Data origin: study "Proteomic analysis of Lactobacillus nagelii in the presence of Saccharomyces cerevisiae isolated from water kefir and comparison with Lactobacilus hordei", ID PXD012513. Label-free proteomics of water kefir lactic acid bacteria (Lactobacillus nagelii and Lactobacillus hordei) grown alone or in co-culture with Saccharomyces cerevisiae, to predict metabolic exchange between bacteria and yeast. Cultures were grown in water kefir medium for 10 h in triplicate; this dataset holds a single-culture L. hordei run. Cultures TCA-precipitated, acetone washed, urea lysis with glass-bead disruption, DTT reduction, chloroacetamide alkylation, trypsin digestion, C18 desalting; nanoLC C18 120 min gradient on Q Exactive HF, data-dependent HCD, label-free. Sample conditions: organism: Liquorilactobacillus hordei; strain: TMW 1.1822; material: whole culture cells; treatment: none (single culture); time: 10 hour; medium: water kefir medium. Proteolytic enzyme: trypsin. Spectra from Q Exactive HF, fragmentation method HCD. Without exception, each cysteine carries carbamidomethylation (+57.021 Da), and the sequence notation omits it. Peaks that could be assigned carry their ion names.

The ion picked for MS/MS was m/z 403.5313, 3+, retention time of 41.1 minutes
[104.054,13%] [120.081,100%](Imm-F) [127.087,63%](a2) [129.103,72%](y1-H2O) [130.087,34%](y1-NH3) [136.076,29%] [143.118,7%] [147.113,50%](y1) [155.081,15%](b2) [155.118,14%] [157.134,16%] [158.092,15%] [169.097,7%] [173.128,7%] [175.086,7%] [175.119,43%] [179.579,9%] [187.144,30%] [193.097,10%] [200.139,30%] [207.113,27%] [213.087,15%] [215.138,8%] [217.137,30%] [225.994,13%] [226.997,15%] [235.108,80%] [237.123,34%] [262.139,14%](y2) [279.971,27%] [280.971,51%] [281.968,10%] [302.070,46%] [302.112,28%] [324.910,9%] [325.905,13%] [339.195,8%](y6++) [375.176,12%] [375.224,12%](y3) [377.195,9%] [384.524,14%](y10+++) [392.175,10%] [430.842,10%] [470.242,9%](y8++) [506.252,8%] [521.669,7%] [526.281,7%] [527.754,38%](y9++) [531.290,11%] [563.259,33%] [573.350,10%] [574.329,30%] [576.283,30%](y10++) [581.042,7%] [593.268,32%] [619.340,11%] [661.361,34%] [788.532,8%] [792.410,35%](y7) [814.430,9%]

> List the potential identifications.
GPDFDSSKLDK
Assignment confidence: confident, 99%